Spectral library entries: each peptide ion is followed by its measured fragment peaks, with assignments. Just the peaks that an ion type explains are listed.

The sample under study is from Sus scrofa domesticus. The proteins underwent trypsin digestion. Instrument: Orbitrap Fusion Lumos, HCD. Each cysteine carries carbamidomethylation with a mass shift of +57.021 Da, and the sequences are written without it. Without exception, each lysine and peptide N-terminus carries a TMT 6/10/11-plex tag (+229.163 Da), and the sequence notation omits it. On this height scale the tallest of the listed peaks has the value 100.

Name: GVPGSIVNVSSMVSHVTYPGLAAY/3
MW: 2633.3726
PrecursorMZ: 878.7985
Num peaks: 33
110.071 52 imm H
136.075 46 imm Y
155.081 52 int. PG
182.081 44 y1
197.103 14 int. SH-CO
209.139 14 int. HV-CO
214.118 20 int. VN
225.098 28 int. SH
230.170 67 intact tag
237.134 13 int. HV
253.118 11 y2
268.165 47 int. PGL
287.191 56 b1
324.166 22 int. VSH
339.202 17 int. PGLA
358.265 52 a2
386.260 98 b2
540.335 13 b4
568.308 21 int. PGSIVN
591.316 10 y6
599.371 19 a5
609.355 25 b5-H2O
627.365 86 b5
712.454 22 a6
740.450 100 b6
831.945 12 b15-H2O++
839.518 39 b7
953.561 53 b8
1052.630 16 b9
1208.678 11 b11-H2O
1226.693 12 b11
1357.731 20 b12
1456.802 11 b13
Estimated confidence: 0.99

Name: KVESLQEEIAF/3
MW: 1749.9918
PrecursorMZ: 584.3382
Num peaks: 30
120.081 23 imm F
166.086 31 y1
230.170 10 intact tag
237.123 12 y2
241.082 9 int. EE-H2O
258.108 3 int. QE
259.092 3 int. EE
294.218 3 b1++
343.752 3 b2++
408.273 26 b3++
442.784 5 b4-H2O++
451.789 41 b4++
499.326 3 b5-H2O++
508.331 47 b5++
572.361 100 b6++
587.428 5 b1
627.875 3 b7-H2O++
628.369 6 b7-NH3++
636.882 96 b7++
686.496 3 b2
692.396 4 b8-H2O++
692.890 5 b8-NH3++
701.403 49 b8++
815.539 7 b3
874.573 3 a4
902.570 9 b4
987.660 5 a5
1015.655 11 b5
1143.712 4 b6
1272.754 3 b7
Estimated confidence: 0.99

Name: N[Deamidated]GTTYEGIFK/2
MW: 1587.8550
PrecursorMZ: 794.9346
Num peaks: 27
120.081 6 imm F
136.075 6 imm Y
230.170 100 intact tag
317.202 3 a1
345.197 68 b1
350.134 3 int. YEG
376.276 35 y1
402.219 4 b2
475.271 4 a3
485.257 6 b3-H2O
503.266 6 b3
523.344 27 y2
576.319 4 a4
586.303 4 b4-H2O
604.315 6 b4
636.429 5 y3
693.450 17 y4
739.382 8 a5
767.377 6 b5
822.493 7 y5
868.425 4 a6
896.420 11 b6
953.441 17 b7
985.555 4 y6
1038.530 7 a8
1066.524 5 b8
1244.672 10 y9
Estimated confidence: 0.99